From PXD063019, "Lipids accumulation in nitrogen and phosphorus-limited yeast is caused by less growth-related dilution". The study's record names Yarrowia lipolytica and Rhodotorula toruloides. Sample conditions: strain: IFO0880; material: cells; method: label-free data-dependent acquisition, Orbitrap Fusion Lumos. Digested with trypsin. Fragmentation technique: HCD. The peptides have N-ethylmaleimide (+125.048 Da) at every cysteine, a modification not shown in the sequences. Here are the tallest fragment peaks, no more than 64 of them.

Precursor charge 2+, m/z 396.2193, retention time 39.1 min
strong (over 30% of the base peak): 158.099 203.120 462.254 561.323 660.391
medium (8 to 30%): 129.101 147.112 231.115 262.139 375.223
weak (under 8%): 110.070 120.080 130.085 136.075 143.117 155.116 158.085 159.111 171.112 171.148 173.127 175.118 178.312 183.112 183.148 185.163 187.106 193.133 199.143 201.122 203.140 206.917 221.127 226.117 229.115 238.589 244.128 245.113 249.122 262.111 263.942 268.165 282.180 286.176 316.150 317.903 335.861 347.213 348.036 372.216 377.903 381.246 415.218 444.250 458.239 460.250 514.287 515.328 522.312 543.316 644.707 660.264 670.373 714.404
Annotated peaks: 129.101 y1-H2O | 130.085 y1-NH3 | 147.112 y1 | 159.111 int VS-CO | 171.148 int VV-CO | 173.127 int SL-CO | 183.112 int SL-H2O | 187.106 int VS | 199.143 int VV | 201.122 int SL | 203.120 a2 | 231.115 b2 | 244.128 y2-H2O | 245.113 y2-NH3 | 262.139 y2 | 268.165 int VVS-H2O | 286.176 int VVS | 316.150 int SLD | 375.223 y3 | 415.218 int VSLD | 462.254 y4 | 543.316 y5-H2O | 561.323 y5 | 660.391 y6
Assignment: MVVSLDK [0.99]
Modified residues: none | Explained intensity: 77% | Bond coverage: 6 of 6 | From protein: Phosducin domain-containing protein (FGENESH: predicted gene_3.556, A0A0K3C942) | Residues the ladder does not order: none